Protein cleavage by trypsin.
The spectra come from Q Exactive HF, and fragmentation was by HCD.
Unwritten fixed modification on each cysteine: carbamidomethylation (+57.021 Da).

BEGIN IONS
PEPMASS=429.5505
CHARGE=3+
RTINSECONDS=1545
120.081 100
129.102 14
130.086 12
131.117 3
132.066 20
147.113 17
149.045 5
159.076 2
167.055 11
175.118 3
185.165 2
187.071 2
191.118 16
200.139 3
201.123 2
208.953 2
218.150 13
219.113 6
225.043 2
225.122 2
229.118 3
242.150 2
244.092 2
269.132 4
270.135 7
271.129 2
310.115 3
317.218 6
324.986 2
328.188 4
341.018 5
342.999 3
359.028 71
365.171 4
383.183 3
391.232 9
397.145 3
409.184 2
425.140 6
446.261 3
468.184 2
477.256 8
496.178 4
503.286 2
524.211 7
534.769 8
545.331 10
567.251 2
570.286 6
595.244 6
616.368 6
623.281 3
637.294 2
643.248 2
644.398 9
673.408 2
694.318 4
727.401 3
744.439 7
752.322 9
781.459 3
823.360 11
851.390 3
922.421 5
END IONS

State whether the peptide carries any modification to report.
The answer is no.

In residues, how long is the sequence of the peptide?
12 residues.

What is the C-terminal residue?
The residue is lysine (K).

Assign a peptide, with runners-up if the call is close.
#1 FADGDHVVEVAK [near certain, 99%]

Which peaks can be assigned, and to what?
120.081 -> imm(F), 129.102 -> y(1)-H2O, 130.086 -> y(1)-NH3, 147.113 -> y(1), 159.076 -> int. AD-CO, 187.071 -> int. AD, 191.118 -> a(2), 200.139 -> y(2)-H2O, 201.123 -> y(2)-NH3, 218.150 -> y(2), 219.113 -> b(2), 229.118 -> int. VE, 244.092 -> int. ADG, 310.115 -> int. GDH, 317.218 -> y(3), 328.188 -> int. VVE, 391.232 -> y(7) 2+, 409.184 -> int. GDHV, 425.140 -> int. DGDH, 446.261 -> y(4), 477.256 -> y(9) 2+, 534.769 -> y(10) 2+, 545.331 -> y(5), 570.286 -> y(11) 2+, 643.248 -> b(6), 644.398 -> y(6), 781.459 -> y(7)

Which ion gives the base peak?
Ion imm(F) is the peak at m/z 120.081: the immonium ion of phenylalanine.

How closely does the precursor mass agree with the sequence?
Expected m/z 429.5507; deviation -0.5 ppm.